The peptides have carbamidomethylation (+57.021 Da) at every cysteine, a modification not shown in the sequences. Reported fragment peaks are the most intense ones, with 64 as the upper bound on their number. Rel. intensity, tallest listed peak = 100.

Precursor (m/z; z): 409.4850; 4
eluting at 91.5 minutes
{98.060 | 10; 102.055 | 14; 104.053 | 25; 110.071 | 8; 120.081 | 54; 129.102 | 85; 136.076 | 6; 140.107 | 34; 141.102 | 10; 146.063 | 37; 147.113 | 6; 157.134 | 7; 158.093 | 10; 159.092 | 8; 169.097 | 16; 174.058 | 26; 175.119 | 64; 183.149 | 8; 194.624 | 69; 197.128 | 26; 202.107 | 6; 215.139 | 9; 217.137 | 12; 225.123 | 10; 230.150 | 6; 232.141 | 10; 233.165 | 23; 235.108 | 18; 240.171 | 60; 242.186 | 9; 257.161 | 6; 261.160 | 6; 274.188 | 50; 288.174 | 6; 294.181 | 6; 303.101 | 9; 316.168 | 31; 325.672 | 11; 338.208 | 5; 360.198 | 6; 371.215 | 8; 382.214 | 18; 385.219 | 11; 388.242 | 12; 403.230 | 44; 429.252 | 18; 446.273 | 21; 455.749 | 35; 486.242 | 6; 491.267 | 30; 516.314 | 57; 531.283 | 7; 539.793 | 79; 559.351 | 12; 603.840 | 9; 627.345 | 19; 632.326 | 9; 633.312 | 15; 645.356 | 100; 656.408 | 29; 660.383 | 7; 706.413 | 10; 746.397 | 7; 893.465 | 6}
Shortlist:
1. K[Propionyl]MLKPAFIFDGRR: 50%
2. [Propionyl]-KMLKPAFIFDGRR: 15%
Localization is not certain.
Observed mass: 1633.911 Da
Fragment matches, taking the likeliest candidate:
{98.060 | 10 ?; 102.055 | 14 ?; 104.053 | 25 Imm-M; 110.071 | 8 ?; 120.081 | 54 Imm-F; 129.102 | 85 ?; 136.076 | 6 ?; 140.107 | 34 ?; 141.102 | 10 ?; 146.063 | 37 ?; 147.113 | 6 ?; 157.134 | 7 a1; 158.093 | 10 y1-NH3; 159.092 | 8 ?; 169.097 | 16 ?; 174.058 | 26 ?; 175.119 | 64 y1; 183.149 | 8 ?; 194.624 | 69 y3(2+); 197.128 | 26 ?; 202.107 | 6 ?; 215.139 | 9 ?; 217.137 | 12 ?; 225.123 | 10 ?; 230.150 | 6 ?; 232.141 | 10 ?; 233.165 | 23 ?; 235.108 | 18 ?; 240.171 | 60 ?; 242.186 | 9 ?; 257.161 | 6 ?; 261.160 | 6 ?; 274.188 | 50 ?; 288.174 | 6 a2; 294.181 | 6 ?; 303.101 | 9 ?; 316.168 | 31 b2; 325.672 | 11 y5(2+); 338.208 | 5 ?; 360.198 | 6 y9(3+); 371.215 | 8 y3-NH3; 382.214 | 18 y6(2+); 385.219 | 11 ?; 388.242 | 12 y3; 403.230 | 44 ?; 429.252 | 18 b3; 446.273 | 21 ?; 455.749 | 35 y7(2+); 486.242 | 6 y4-NH3; 491.267 | 30 y8(2+); 516.314 | 57 ?; 531.283 | 7 y9-NH3(2+); 539.793 | 79 y9(2+); 559.351 | 12 ?; 603.840 | 9 y10(2+); 627.345 | 19 ?; 632.326 | 9 y5-H2O; 633.312 | 15 y5-NH3; 645.356 | 100 ?; 656.408 | 29 ?; 660.383 | 7 y11(2+); 706.413 | 10 ?; 746.397 | 7 y6-NH3; 893.465 | 6 y7-NH3}

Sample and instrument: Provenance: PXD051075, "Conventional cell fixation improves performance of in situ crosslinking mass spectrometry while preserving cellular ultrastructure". The study covers Escherichia coli and Homo sapiens. Conditions of this sample: strain: A549; material: cells; treatment: no fixation; dose: 1 mM labeling reagent; time: 30 min labeling; medium: Ham's F-12K with 10% FBS. The digest was prepared with trypsin. Recorded with HCD fragmentation (instrument: Orbitrap Eclipse).